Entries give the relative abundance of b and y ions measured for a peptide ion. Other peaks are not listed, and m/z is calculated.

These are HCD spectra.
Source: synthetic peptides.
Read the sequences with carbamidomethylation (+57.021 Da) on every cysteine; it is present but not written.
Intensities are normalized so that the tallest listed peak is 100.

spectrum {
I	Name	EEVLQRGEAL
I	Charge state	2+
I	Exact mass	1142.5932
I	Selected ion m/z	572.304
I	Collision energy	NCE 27
mz[132.102]=32.8 (y1)
mz[203.139]=42.5 (y2)
mz[259.092]=56.2 (b2)
mz[358.161]=20.9 (b3)
mz[393.727]=8.3 (y7++)
mz[443.261]=8.9 (y8++)
mz[471.238]=9.4 (b8++)
mz[471.245]=9.4 (b4)
mz[545.304]=31.9 (y5)
mz[673.363]=79.0 (y6)
mz[755.405]=8.2 (b6)
mz[786.447]=100.0 (y7)
mz[885.515]=66.6 (y8)
mz[941.469]=22.4 (b8)
mz[1012.506]=18.9 (b9)
}

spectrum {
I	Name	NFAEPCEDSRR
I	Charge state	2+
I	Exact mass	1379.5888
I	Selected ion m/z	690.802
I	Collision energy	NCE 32
mz[175.119]=26.7 (y1)
mz[262.119]=51.3 (b2)
mz[333.156]=34.8 (b3)
mz[411.680]=2.8 (y6++)
mz[418.252]=18.4 (y3)
mz[460.206]=100.0 (y7++)
mz[462.198]=7.5 (b4)
mz[524.727]=7.8 (y8++)
mz[533.279]=3.5 (y4)
mz[560.246]=15.1 (y9++)
mz[633.780]=14.5 (y10++)
mz[662.322]=1.9 (y5)
mz[919.405]=21.0 (y7)
mz[963.351]=3.4 (b8)
mz[1048.448]=4.7 (y8)
mz[1119.485]=5.4 (y9)
mz[1206.484]=5.4 (b10)
}

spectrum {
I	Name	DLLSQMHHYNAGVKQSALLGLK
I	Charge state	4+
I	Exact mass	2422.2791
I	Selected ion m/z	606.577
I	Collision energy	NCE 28
mz[147.113]=5.1 (y1)
mz[229.118]=21.7 (b2)
mz[260.197]=1.5 (y2)
mz[317.218]=2.3 (y3)
mz[342.202]=2.8 (b3)
mz[415.261]=1.0 (y8++)
mz[429.234]=1.4 (b4)
mz[430.302]=1.9 (y4)
mz[479.308]=1.6 (y9++)
mz[533.639]=1.3 (y15+++)
mz[543.386]=1.3 (y5)
mz[579.325]=3.1 (y16+++)
mz[614.424]=1.3 (y6)
mz[623.005]=4.7 (y17+++)
mz[665.691]=6.4 (y18+++)
mz[684.312]=2.4 (b12++)
mz[694.702]=66.3 (y19+++)
mz[701.456]=4.4 (y7)
mz[731.425]=3.9 (y14++)
mz[732.397]=100.0 (y20+++)
mz[733.846]=2.8 (b13++)
mz[799.954]=2.9 (y15++)
mz[829.514]=2.7 (y8)
mz[868.484]=2.9 (y16++)
}

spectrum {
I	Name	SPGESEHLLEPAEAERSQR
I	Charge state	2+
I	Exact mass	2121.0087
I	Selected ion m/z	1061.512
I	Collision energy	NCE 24
mz[175.119]=6.4 (y1)
mz[390.210]=2.6 (y3)
mz[546.311]=6.9 (y4)
mz[746.390]=6.9 (y6)
mz[768.400]=24.7 (y13++)
mz[832.921]=1.7 (y14++)
mz[837.374]=4.7 (b8)
mz[876.437]=24.0 (y15++)
mz[940.958]=1.9 (y16++)
mz[950.458]=3.5 (b9)
mz[969.469]=100.0 (y17++)
mz[1017.996]=2.3 (y18++)
mz[1043.523]=36.9 (y9)
mz[1079.500]=24.8 (b10)
mz[1285.650]=1.8 (y11)
mz[1376.633]=3.8 (b13)
mz[1576.713]=3.9 (b15)
}

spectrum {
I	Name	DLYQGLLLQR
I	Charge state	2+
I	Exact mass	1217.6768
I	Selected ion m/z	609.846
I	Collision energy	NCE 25
mz[175.119]=8.4 (y1)
mz[229.118]=38.1 (b2)
mz[303.178]=16.3 (y2)
mz[392.182]=20.5 (b3)
mz[414.259]=7.5 (y7++)
mz[416.262]=27.0 (y3)
mz[495.790]=43.4 (y8++)
mz[520.240]=5.3 (b4)
mz[529.346]=33.6 (y4)
mz[552.332]=1.0 (y9++)
mz[577.262]=6.0 (b5)
mz[642.430]=12.6 (y5)
mz[690.346]=6.9 (b6)
mz[699.451]=100.0 (y6)
mz[803.430]=4.6 (b7)
mz[827.510]=53.2 (y7)
mz[916.514]=1.8 (b8)
mz[990.573]=21.0 (y8)
mz[1044.572]=0.5 (b9)
}

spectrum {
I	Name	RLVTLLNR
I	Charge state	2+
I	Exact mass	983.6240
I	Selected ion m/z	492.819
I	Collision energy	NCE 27
mz[175.119]=100.0 (y1)
mz[369.261]=8.1 (b3)
mz[470.309]=13.8 (b4)
mz[583.393]=45.7 (b5)
mz[616.378]=15.7 (y5)
mz[696.477]=70.1 (b6)
mz[715.446]=27.1 (y6)
mz[810.520]=76.4 (b7)
mz[828.530]=91.8 (y7)
}

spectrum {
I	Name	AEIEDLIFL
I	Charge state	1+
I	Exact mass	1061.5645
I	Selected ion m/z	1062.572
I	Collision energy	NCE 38
mz[132.102]=1.6 (y1)
mz[201.087]=100.0 (b2)
mz[279.170]=9.7 (y2)
mz[314.171]=51.4 (b3)
mz[558.241]=30.4 (b5)
mz[671.325]=4.3 (b6)
}

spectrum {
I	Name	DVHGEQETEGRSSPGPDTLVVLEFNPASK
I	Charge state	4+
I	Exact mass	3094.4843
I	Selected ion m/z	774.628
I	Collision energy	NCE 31
mz[147.113]=13.7 (y1)
mz[234.145]=10.6 (y2)
mz[305.182]=5.9 (y3)
mz[352.162]=19.9 (b3)
mz[402.235]=72.1 (y4)
mz[453.240]=11.0 (y8++)
mz[516.278]=28.2 (y5)
mz[538.226]=10.1 (b5)
mz[627.273]=68.0 (b18+++)
mz[663.346]=79.6 (y6)
mz[664.968]=13.5 (b19+++)
mz[697.991]=10.5 (b20+++)
mz[706.805]=26.3 (b13++)
mz[768.708]=15.4 (b22+++)
mz[783.843]=27.9 (b15++)
mz[792.389]=100.0 (y7)
mz[889.882]=38.7 (b17++)
mz[905.473]=79.1 (y8)
mz[940.406]=82.8 (b18++)
mz[996.948]=92.8 (b19++)
mz[1004.541]=77.1 (y9)
mz[1046.483]=60.5 (b20++)
mz[1096.017]=16.5 (b21++)
mz[1103.609]=27.9 (y10)
mz[1412.604]=8.0 (b13)
}

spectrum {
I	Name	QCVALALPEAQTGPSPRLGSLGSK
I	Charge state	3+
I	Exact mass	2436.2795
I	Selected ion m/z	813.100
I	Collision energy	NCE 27
mz[147.113]=11.5 (y1)
mz[289.096]=21.4 (b2)
mz[388.165]=12.4 (b3)
mz[459.202]=15.1 (b4)
mz[572.286]=27.9 (b5)
mz[643.323]=12.6 (b6)
mz[841.447]=100.0 (y17++)
mz[897.989]=38.3 (y18++)
mz[933.508]=38.7 (y19++)
mz[1025.568]=38.2 (y21++)
}

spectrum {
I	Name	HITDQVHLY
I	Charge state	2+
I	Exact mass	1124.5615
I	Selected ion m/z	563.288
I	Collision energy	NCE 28
mz[182.081]=2.7 (y1)
mz[251.150]=41.7 (b2)
mz[295.165]=8.9 (y2)
mz[298.145]=0.2 (b5++)
mz[347.680]=0.5 (b6++)
mz[352.198]=1.7 (b3)
mz[387.693]=0.2 (y6++)
mz[416.209]=100.0 (b7++)
mz[432.224]=16.6 (y3)
mz[467.225]=4.9 (b4)
mz[472.751]=37.1 (b8++)
mz[494.759]=0.4 (y8++)
mz[531.293]=2.1 (y4)
mz[595.283]=6.6 (b5)
mz[659.351]=2.9 (y5)
mz[694.352]=45.1 (b6)
mz[774.378]=2.4 (y6)
mz[831.411]=9.0 (b7)
mz[875.426]=38.0 (y7)
mz[944.495]=0.6 (b8)
mz[988.510]=10.8 (y8)
}

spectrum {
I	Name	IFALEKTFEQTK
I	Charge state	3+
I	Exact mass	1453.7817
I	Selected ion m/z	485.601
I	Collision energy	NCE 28
mz[147.113]=23.0 (y1)
mz[261.160]=19.1 (b2)
mz[332.197]=5.6 (b3)
mz[441.240]=5.2 (y7++)
mz[505.761]=10.4 (y8++)
mz[562.303]=14.3 (y9++)
mz[597.822]=100.0 (y10++)
mz[652.330]=6.5 (y5)
mz[671.356]=70.3 (y11++)
mz[753.378]=9.8 (y6)
mz[881.473]=5.8 (y7)
}

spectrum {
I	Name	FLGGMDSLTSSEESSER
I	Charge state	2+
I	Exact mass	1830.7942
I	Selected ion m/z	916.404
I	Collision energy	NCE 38
mz[175.119]=35.0 (y1)
mz[261.160]=21.0 (b2)
mz[304.162]=4.2 (y2)
mz[318.181]=6.1 (b3)
mz[375.203]=7.2 (b4)
mz[391.194]=7.1 (y3)
mz[478.226]=36.3 (y4)
mz[607.268]=23.7 (y5)
mz[708.302]=1.4 (b7)
mz[736.311]=12.9 (y6)
mz[823.343]=30.3 (y7)
mz[910.375]=65.3 (y8)
mz[1011.423]=100.0 (y9)
mz[1124.507]=29.7 (y10)
mz[1211.539]=51.5 (y11)
mz[1326.566]=31.1 (y12)
mz[1457.606]=9.1 (y13)
mz[1514.628]=6.7 (y14)
mz[1571.649]=25.5 (y15)
}